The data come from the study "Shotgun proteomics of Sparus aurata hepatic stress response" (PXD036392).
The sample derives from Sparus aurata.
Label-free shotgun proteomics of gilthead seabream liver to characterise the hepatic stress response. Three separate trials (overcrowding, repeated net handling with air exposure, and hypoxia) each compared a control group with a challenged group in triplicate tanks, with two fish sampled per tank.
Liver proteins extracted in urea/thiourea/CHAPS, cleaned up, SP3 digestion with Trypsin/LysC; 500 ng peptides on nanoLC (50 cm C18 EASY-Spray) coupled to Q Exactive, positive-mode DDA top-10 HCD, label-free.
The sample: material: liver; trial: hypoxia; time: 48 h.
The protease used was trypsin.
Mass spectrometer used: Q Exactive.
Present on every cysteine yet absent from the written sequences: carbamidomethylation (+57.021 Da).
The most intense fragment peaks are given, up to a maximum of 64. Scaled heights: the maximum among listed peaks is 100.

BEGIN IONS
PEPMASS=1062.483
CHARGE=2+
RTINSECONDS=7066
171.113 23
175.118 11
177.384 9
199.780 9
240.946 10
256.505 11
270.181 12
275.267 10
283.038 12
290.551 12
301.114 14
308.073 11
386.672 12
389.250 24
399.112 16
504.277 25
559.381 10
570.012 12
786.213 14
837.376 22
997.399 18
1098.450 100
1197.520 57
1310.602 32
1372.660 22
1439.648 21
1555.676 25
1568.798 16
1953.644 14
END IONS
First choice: AVVNDADELVTCSMDDTLR 0.99
Modifications: only the fixed ones; Chemical formula: C85H142N24O35S2; Calculated monoisotopic mass: 2122.9511 Da; Share of listed intensity explained: 61%; Bonds covered: 11 of 18; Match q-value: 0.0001; Protein's organism: Sparus aurata; Measured neutral mass: 2122.951 Da; Residues the ladder does not order: A1-V2, N4-D7, S13-D15, T17-L18
Assignments: 171.113 b2, 175.118 y1, 270.181 b3, 301.114 internal NDA, 389.250 y3, 504.277 y4, 837.376 y7, 997.399 y8, 1098.450 y9, 1197.520 y10, 1310.602 y11, 1439.648 y12